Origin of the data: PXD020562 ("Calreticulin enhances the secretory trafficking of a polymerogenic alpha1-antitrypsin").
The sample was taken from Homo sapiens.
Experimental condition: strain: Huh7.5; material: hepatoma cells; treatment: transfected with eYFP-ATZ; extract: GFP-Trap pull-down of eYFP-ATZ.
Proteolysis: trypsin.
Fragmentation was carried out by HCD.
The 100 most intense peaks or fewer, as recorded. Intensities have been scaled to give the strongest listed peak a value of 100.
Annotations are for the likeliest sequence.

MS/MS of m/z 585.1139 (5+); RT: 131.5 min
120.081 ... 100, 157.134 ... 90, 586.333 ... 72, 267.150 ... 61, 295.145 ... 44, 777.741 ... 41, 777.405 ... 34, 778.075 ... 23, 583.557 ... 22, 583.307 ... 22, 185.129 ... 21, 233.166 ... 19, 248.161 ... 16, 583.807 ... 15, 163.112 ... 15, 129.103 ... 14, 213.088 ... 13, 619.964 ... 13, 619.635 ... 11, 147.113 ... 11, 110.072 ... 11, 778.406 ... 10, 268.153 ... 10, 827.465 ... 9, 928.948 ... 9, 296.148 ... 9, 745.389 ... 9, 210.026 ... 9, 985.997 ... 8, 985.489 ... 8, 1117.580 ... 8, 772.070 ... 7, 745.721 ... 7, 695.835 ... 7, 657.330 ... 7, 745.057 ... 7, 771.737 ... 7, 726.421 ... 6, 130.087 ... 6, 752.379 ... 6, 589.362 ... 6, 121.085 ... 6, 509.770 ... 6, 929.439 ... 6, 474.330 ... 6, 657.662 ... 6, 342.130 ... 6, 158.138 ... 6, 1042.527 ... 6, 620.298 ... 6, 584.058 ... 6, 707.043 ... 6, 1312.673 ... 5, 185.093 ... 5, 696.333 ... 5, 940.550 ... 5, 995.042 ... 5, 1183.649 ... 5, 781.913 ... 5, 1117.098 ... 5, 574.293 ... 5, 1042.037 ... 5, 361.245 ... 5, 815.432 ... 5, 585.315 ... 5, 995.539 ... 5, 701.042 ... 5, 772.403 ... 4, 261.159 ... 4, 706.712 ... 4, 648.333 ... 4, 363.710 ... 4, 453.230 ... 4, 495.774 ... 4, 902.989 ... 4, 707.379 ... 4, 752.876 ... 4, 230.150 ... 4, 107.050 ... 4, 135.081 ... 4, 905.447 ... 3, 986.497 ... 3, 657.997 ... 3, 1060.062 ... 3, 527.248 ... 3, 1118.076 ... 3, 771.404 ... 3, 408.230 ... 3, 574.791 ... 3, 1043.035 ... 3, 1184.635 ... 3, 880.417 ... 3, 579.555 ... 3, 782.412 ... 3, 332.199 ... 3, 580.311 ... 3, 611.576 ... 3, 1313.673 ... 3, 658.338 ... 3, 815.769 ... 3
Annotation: [(110.072, "imm H"), (120.081, "imm F"), (121.085, "imm F 13C"), (129.103, "y1-H2O"), (130.087, "y1-NH3"), (147.113, "y1"), (157.134, "a2"), (158.138, "a2 13C"), (185.093, "internal PD-CO"), (185.129, "b2"), (213.088, "internal PD"), (230.150, "y2-H2O"), (233.166, "internal IF-CO"), (248.161, "y2"), (261.159, "internal IF"), (267.150, "internal FF-CO"), (268.153, "internal FF-CO 13C"), (295.145, "internal FF"), (296.148, "internal FF 13C"), (332.199, "b3"), (342.130, "internal PDE"), (361.245, "y3"), (363.710, "y6++"), (408.230, "internal IFF"), (474.330, "y4"), (527.248, "internal PDEGK"), (580.311, "b15+++"), (583.307, "y10-H2O++"), (583.807, "y10-H2O++ 13C"), (589.362, "y5"), (648.333, "y11-NH3++"), (706.712, "y18+++"), (707.043, "y18+++ 13C"), (707.379, "y18+++ 13C2"), (726.421, "y6"), (745.057, "y19+++"), (745.389, "y19+++ 13C"), (745.721, "y19+++ 13C2"), (777.405, "y20+++"), (777.741, "y20+++ 13C"), (778.075, "y20+++ 13C2"), (778.406, "y20+++ 13C3"), (781.913, "y13++"), (782.412, "y13++ 13C"), (827.465, "y7"), (940.550, "y8"), (995.042, "y17++"), (995.539, "y17++ 13C"), (1183.649, "y10"), (1312.673, "y11"), (1313.673, "y11 13C")]
Leading candidate: AIFFLPDEGKLQHLENELTHDIITK
ID confidence: near certain
Calculated monoisotopic mass: 2920.5335 Da
Mass error: -0.1 ppm
Share of listed intensity explained: 68%
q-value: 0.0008
Protein match: Alpha-1-antitrypsin (SERPINA1, P01009)
Protein positions: 274-298
Organism: Homo sapiens
Neutral mass: 2920.533 Da
Cleavage: one end was not made by the enzyme
Order taken from the database: A1-I2, F4-L5, G9-Q12, H13-L14, N16-E17